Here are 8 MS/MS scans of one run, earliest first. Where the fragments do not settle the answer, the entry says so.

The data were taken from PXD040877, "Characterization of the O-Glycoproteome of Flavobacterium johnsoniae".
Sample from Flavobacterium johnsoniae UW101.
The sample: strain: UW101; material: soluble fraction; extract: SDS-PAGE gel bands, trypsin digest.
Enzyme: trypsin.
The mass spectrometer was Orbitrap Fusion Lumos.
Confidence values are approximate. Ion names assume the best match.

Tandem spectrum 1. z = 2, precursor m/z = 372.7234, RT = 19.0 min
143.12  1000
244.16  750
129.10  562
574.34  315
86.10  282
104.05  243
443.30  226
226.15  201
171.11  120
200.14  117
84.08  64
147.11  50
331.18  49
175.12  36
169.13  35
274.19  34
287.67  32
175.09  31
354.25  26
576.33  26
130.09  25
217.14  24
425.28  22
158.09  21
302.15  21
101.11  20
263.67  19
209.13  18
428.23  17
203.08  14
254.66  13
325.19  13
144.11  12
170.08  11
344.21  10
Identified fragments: {"imm(K-NH3)": 84.08, "imm(L/I)": 86.10, "imm(K)": 101.11, "imm(M)": 104.05, "y1-H2O": 129.10, "y1-NH3": 130.09, "a2": 143.12, "y1": 147.11, "b2": 171.11, "int MA-CO": 175.09, "int AK": 200.14, "int MA": 203.08, "y2-H2O": 226.15, "y2": 244.16, "y5^2": 287.67, "b3": 302.15, "int MAK": 331.18, "y6^2": 344.21, "y3-H2O": 354.25, "y4-H2O": 425.28, "int MAKP": 428.23, "y4": 443.30, "y5": 574.34}
Match: GLMAKPK
P(correct): 98%
Molecular formula: C33H61N9O8S | Bond coverage: 5 of 6 | Measured neutral mass: 743.432 Da

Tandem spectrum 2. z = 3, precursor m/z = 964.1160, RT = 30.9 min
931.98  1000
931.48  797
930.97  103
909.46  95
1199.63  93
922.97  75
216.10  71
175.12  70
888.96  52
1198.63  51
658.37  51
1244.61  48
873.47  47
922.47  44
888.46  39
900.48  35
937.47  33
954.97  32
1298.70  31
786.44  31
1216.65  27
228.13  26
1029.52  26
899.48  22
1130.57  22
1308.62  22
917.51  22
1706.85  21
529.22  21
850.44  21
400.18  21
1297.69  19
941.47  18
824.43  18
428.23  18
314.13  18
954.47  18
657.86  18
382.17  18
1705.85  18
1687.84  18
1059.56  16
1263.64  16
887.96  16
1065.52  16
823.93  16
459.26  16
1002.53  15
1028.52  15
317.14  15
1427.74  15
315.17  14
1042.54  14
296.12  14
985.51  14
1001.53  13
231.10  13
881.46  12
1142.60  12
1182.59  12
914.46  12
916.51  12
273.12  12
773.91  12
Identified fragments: {"y1": 175.12, "b2": 228.13, "b3": 315.17, "y7-CH4SO": 786.44, "y7": 850.44, "y8-CH4SO": 873.47, "y8": 937.47, "y9-CH4SO": 1001.53, "y9-CH4SO 13C": 1002.53, "y9": 1065.52, "y10-CH4SO": 1130.57, "y11-CH4SO": 1244.61, "y11": 1308.62}
Match: LNSPESYKEYSNAVNEQSSNLM[Oxidation]TIR
P(correct): 90%
Molecular formula: C121H192N34O46S | Bond coverage: 7 of 24 | Measured neutral mass: 2889.326 Da

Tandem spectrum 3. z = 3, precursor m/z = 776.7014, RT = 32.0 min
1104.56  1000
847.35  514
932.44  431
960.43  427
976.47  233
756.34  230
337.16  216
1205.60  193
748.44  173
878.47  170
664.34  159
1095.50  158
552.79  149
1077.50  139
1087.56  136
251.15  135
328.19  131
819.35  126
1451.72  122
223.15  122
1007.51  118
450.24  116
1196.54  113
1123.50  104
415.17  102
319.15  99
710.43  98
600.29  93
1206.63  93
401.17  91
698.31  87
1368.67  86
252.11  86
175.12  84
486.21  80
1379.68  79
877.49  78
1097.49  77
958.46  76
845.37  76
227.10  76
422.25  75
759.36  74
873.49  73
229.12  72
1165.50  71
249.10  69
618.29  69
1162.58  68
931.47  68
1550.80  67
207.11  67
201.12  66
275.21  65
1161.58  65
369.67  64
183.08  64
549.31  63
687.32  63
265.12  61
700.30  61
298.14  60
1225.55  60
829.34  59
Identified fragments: {"int PEA": 298.14, "int ERD": 401.17, "b6-H2O^2": 415.17, "y9^2": 552.79, "b4": 600.29, "b5": 687.32, "int PEAERD": 698.31, "a6": 819.35, "b6-H2O": 829.34, "b6": 847.35, "y7": 878.47, "a7": 932.44, "b7": 960.43, "y8": 1007.51, "a8": 1095.50, "y9": 1104.56, "b8": 1123.50, "y10": 1205.60, "y11": 1368.67}
Match: QRWESC[Carbamidomethyl]IYTPEAERDFLK
P(correct): 90%
Molecular formula: C103H154N28O32S | Bond coverage: 8 of 17 | Measured neutral mass: 2327.082 Da
Likely also present: AQHLVDIVAYEDVYHNAIKK (3+, m/z 776.07): y2 275.21, b3 337.16, b4 450.24, b5 549.31, b6 664.34, y6 710.43, y7 873.49, y11 1379.68

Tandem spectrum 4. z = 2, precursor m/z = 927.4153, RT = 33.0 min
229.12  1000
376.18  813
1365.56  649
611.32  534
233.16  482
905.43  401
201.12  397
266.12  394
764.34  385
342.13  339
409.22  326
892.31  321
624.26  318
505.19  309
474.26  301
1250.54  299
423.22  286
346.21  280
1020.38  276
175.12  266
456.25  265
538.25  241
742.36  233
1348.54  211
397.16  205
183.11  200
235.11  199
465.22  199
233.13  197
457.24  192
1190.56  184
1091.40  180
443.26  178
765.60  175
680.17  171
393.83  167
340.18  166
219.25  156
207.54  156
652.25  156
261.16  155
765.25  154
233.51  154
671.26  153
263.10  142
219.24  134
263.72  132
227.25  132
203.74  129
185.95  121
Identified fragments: {"a2": 201.12, "b2": 229.12, "y3": 346.21, "b3": 376.18, "int MHQ": 397.16, "y4-H2O": 456.25, "y4-NH3": 457.24, "int HQAQ": 465.22, "y4": 474.26, "y5": 611.32, "y6": 742.36, "y7": 905.43, "y10": 1250.54, "y11-NH3": 1348.54, "y11": 1365.56}
Match: LDFIDSEEYMHQAQK
P(correct): 99%
Molecular formula: C81H120N20O28S | Bond coverage: 9 of 14 | Measured neutral mass: 1852.816 Da

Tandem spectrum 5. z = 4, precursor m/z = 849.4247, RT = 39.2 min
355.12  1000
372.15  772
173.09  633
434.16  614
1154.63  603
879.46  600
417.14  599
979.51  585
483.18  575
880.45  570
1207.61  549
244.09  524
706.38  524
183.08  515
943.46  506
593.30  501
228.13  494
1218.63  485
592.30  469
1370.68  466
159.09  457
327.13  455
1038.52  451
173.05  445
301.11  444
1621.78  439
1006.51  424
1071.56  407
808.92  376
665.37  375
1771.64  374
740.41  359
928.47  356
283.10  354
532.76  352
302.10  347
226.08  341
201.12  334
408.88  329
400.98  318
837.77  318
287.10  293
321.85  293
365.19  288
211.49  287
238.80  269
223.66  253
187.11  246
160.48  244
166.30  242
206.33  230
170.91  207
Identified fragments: {"a2": 173.09, "b2-H2O": 183.08, "y2-NH3": 201.12, "int AGD": 244.09, "int GDQ": 301.11, "int DGE": 302.10, "b4-H2O": 355.12, "y3": 365.19, "int AGDQ": 372.15, "b5-H2O": 483.18, "y5": 592.30, "y6-CH4SO": 665.37, "y14^2": 808.92, "y8-CH4SO": 879.46, "y8": 943.46, "y19^2": 1038.52, "y9": 1071.56, "y10-CH4SO": 1154.63, "y10": 1218.63}
Match: EAGDQILNVEHLSASVDGEVLFKDVHLNM[Oxidation]AK
P(correct): 60%
Measured neutral mass: 3393.670 Da

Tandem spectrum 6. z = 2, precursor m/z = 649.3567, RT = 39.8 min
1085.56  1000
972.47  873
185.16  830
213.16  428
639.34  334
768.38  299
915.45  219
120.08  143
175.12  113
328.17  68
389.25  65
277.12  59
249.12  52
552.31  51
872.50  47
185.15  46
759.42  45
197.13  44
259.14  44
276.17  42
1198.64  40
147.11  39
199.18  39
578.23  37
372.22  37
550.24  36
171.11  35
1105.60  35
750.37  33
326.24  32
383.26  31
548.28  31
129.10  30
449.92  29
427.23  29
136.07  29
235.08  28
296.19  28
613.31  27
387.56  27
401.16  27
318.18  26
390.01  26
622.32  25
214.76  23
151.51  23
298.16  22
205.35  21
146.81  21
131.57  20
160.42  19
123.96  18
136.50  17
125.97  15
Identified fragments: {"imm(F)": 120.08, "imm(Y)": 136.07, "int LG": 171.11, "y1": 175.12, "a2": 185.16, "b2": 213.16, "int FE-CO": 249.12, "y2-NH3": 259.14, "y2": 276.17, "int FE": 277.12, "int LGF": 318.18, "b3": 326.24, "y3-NH3": 372.22, "b4": 383.26, "y3": 389.25, "y4": 552.31, "y5-NH3": 622.32, "y5": 639.34, "y6-H2O": 750.37, "y6": 768.38, "y7": 915.45, "y8": 972.47, "y9": 1085.56, "y10": 1198.64}
Match: VILGFESYLTR
P(correct): 99%
Molecular formula: C61H96N14O17 | Bond coverage: 10 of 10 | Measured neutral mass: 1296.699 Da

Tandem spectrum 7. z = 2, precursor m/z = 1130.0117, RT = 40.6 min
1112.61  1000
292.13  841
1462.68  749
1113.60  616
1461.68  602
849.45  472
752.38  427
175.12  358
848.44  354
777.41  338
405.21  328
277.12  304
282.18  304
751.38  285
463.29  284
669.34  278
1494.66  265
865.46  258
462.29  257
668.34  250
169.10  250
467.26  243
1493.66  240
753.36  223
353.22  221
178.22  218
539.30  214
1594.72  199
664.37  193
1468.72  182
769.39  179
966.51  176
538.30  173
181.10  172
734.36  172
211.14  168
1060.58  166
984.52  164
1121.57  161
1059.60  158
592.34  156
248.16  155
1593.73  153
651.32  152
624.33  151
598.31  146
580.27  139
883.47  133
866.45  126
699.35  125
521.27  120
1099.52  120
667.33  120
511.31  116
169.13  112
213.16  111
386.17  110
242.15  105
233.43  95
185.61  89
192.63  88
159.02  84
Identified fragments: {"y1": 175.12, "b2": 292.13, "b3": 405.21, "b5": 651.32, "y13": 1461.68, "y13 13C": 1462.68}
Match: YQLM[Oxidation]VM[Oxidation]PANEVIC[Carbamidomethyl]SGMIDR
P(correct): 90%
Molecular formula: C94H155N25O31S4 | Bond coverage: 5 of 18 | Measured neutral mass: 2258.009 Da

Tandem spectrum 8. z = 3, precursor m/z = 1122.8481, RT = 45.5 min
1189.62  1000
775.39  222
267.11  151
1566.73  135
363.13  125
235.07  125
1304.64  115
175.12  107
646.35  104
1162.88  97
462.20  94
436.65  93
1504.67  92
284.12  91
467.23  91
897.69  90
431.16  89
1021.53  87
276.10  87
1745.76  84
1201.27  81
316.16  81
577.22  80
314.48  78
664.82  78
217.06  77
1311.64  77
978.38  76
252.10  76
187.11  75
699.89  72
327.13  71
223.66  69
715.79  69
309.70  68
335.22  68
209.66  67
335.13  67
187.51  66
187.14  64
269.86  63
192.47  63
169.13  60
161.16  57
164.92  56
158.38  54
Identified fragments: {"y1": 175.12, "a2": 187.11, "int SM[Oxidation]-H2O": 217.06, "int SM[Oxidation]": 235.07, "int M[Oxidation]Q": 276.10, "b3-H2O": 284.12, "int PAF": 316.16, "int SM[Oxidation]Q": 363.13, "b4-H2O": 431.16, "int VSM[Oxidation]Q": 462.20, "b5": 577.22, "y6": 646.35, "y7": 775.39, "y9": 1021.53, "y11": 1189.62, "y12": 1304.64, "y14": 1566.73}
Match: DVSM[Oxidation]QVASMGADTLSYKDFDPAFVESELAAR
P(correct): 90%
Molecular formula: C145H224N36O52S2 | Bond coverage: 8 of 30 | Measured neutral mass: 3365.522 Da